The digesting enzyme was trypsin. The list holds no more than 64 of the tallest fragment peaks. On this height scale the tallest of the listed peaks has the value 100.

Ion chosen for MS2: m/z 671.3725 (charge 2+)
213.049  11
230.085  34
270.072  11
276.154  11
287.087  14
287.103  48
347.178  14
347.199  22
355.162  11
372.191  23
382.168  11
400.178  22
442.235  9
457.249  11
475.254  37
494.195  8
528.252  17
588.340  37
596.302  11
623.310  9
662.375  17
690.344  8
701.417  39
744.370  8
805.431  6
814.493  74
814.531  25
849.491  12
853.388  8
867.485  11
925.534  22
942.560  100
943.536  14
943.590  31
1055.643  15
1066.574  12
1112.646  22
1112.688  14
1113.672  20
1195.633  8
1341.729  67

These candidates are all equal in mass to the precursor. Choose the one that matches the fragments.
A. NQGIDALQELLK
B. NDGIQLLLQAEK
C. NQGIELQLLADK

NDGIQLLLQAEK, labeled B. b and y ions with a match: 2 for A, 14 for B and 1 for C.

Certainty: 99%
Matched peaks: y2 +EK at 276.15, y3 +A at 347.20, y4 +Q at 475.25, y5 +L at 588.34, y6 +L at 701.42, y7 +L at 814.49, y8 +Q at 942.56, y9 +I at 1055.64, y10 +G at 1112.69, b3 +NDG at 287.10, b4 +I at 400.18, b8 at 867.49, b10 +QA at 1066.57, b11 +E at 1195.63, y4-H2O at 457.25, y8-NH3 at 925.53, b2-NH3 at 213.05, b3-NH3 at 270.07, b4-H2O at 382.17, b6-H2O at 623.31, b8-H2O at 849.49, p-H2O^2 at 662.38, p at 1341.73